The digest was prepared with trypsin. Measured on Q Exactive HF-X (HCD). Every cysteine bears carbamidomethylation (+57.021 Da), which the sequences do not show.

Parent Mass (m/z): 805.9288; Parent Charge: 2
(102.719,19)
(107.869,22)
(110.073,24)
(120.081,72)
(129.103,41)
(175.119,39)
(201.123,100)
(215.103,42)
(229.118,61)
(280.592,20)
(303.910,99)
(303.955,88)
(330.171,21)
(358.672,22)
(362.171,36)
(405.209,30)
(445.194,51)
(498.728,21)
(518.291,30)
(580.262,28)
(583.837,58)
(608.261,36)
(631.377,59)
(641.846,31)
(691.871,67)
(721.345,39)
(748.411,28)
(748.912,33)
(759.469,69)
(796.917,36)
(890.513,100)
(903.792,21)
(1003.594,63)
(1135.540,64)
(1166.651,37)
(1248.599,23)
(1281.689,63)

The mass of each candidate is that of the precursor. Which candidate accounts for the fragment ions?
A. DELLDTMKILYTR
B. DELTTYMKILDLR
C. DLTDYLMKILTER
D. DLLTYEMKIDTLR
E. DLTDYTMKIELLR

Best fit: C
Tally of matched b and y ions: 2 for A, 2 for B, 17 for C, 4 for D and 11 for E.

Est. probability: 99%
Peak annotations: y1 at 175.119; y3 at 405.209; y4 at 518.291; y5 at 631.377; y6 at 759.469; y7 at 890.513; y8 at 1003.594; y9 at 1166.651; y9(2+) at 583.837; y10 at 1281.689; y11(2+) at 691.871; y12(2+) at 748.411; b2 at 229.118; b3 at 330.171; b4 at 445.194; b5 at 608.261; b6 at 721.345; a2 at 201.123; a5 at 580.262; precursor-H2O(2+) at 796.917; y12(2+) 13C at 748.912